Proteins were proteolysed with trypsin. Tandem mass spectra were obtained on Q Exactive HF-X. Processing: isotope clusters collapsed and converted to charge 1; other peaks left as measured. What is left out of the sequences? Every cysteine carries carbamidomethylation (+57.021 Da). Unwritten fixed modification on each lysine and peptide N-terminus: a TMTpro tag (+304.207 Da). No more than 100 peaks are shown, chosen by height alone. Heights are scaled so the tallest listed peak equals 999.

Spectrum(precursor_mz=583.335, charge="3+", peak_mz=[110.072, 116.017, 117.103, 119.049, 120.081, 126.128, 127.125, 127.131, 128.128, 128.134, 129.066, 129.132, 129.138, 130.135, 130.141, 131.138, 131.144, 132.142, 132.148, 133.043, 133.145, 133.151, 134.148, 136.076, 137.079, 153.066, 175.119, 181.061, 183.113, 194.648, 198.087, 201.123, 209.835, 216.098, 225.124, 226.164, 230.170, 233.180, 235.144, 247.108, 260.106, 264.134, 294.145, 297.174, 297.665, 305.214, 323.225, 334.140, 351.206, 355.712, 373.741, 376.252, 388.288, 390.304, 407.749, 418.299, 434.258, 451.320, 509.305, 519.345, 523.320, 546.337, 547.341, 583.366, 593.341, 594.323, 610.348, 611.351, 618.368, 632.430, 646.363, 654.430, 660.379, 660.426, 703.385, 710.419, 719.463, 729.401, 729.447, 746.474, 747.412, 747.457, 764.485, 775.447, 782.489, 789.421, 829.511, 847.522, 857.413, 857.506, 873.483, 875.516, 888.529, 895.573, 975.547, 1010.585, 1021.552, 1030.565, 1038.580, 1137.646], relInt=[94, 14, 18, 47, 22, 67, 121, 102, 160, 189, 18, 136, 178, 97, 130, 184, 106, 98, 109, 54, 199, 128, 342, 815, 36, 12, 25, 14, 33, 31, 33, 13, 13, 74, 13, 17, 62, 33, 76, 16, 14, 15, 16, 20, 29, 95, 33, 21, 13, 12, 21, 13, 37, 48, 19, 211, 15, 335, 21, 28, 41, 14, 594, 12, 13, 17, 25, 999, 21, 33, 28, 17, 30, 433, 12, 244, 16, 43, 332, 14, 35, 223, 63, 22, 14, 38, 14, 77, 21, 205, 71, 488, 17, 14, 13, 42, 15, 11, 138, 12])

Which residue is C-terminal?
It is lysine (K).

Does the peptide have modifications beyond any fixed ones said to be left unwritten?
Negative.

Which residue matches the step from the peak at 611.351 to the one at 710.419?
Observed difference: 99.068. Matching residue: valine (V). Residue mass: 99.068.

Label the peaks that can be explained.
y1 +K = 451.320 | y1^2 = 226.164 | y2 +C = 611.351 | y3 +V = 710.419 | y3^2 = 355.712 | y4 +Y = 873.483 | b1 +I = 418.299 | b2 +E = 547.341 | b3 +L = 660.426 | b4 +S = 747.457 | b5 +Q = 875.516 | b6 +Y = 1038.580 | b7 +V = 1137.646 | y2-18 = 593.341 | y2-17 = 594.323 | y2-17^2 = 297.665 | b4-18 = 729.447 | b5-18 = 857.506 | b6-17 = 1021.552 | a1 = 390.304 | a2 = 519.345 | a3 = 632.430 | a4 = 719.463 | a5 = 847.522 | a6 = 1010.585 | internal LS-18 = 183.113 | internal SQ-18 = 198.087 | internal LS = 201.123 | internal SQ = 216.098 | internal VC = 260.106 | imm(C(cam)) = 133.043 | imm(Y) = 136.076 | intact tag = 305.214 | reporter = 126.128 | reporter = 127.125 | reporter = 127.131 | reporter = 128.128 | reporter = 128.134 | reporter = 129.132 | reporter = 129.138 | reporter = 130.135 | reporter = 130.141 | reporter = 131.138 | reporter = 131.144 | reporter = 132.142 | reporter = 132.148 | reporter = 133.145 | reporter = 133.151 | reporter = 134.148 | imm(Y) isotope = 137.079

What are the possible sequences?
* IELSQYVCK (0.99)

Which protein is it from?
Serum albumin B-like (LOC112542815, A0A9F5J8J5), residues 9 to 17.

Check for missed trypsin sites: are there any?
The peptide contains none.

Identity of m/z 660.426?
m/z 660.426, ion b3, the first 3 residues (IEL), charge 1+.

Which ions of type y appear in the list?
y1, y2, y3 and y4.